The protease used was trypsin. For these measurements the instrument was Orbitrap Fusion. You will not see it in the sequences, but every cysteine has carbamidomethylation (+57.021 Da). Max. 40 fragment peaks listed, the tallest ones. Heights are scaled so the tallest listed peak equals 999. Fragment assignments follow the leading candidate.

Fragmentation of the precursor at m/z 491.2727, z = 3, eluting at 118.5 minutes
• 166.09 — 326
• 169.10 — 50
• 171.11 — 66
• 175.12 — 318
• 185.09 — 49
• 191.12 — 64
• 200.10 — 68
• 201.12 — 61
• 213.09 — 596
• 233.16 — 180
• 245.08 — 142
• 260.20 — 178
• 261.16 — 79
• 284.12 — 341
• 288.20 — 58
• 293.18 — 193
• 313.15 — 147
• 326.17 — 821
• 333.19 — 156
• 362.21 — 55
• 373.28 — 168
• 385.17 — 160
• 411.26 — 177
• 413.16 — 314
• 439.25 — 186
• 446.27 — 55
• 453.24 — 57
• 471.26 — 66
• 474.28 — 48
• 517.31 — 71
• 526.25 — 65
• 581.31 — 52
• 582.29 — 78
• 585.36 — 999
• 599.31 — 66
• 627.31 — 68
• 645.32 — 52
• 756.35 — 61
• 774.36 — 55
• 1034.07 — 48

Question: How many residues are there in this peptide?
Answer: Its length is 13 residues.

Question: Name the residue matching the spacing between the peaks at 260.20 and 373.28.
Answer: The gap equals 113.08 and corresponds to leucine or isoleucine (L/I), which has a residue mass of 113.08.

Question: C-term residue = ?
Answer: Lysine, i.e. K.

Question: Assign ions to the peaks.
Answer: 233.16 a2+; 260.20 y2+; 261.16 b2+; 284.12 internal-PAD; 293.18 y5++; 326.17 internal-IPD; 362.21 b3+; 373.28 y3+; 385.17 internal-TPAD; 413.16 internal-PADE; 439.25 internal-IPDL; 526.25 internal-PADEI; 585.36 y5+; 627.31 b6-H2O+; 645.32 b6+; 756.35 b7-H2O+

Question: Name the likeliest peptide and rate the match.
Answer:
#1 LFTPADEIPDLIK (near certain, 99%)

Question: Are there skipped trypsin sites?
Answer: No missed cleavages.

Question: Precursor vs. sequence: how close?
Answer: Calc. m/z 491.2729, error -0.5 ppm.